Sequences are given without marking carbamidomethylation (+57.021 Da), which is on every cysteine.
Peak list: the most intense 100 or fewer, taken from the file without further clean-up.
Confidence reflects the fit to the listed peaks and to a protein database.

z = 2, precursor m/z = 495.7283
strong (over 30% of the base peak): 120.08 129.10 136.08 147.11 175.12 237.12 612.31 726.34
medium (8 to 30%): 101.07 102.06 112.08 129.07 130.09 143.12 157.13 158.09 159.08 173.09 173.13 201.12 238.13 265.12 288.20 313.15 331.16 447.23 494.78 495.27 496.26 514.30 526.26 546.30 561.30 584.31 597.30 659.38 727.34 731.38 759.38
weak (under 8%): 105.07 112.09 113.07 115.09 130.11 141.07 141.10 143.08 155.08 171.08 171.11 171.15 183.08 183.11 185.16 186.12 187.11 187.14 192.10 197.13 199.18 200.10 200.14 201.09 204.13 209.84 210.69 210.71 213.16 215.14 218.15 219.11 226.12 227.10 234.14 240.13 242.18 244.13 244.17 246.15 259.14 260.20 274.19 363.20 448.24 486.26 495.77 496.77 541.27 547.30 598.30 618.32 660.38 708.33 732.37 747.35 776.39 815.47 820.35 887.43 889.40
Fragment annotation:
175.12: y1
363.20: y3
526.26: y4
597.30: y5
726.34: y6
889.40: y7
265.12: b2
158.09: y1-NH3
259.14: y2-NH3
708.33: y6-H2O
237.12: a2
102.06: imm. E
112.09: imm. R-NH3
136.08: imm. Y
238.13: a2 isotope
598.30: y5 isotope
727.34: y6 isotope
Sequence: TYEAYSTR
Match confidence: confident, 99%
Close rivals: -
Calculated mass: 989.4454 Da | Explained intensity: 32% | Backbone bonds with an ion: 6 of 7 | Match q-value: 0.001 | Neutral mass: 989.442 Da

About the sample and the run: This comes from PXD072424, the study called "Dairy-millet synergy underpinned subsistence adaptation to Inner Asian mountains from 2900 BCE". Recorded for this sample: organism: Homo sapiens; material: dental calculus; extract: EDTA demineralization, FASP tryptic digest. The peptides come from proteins digested with trypsin. Instrument: Q Exactive HF.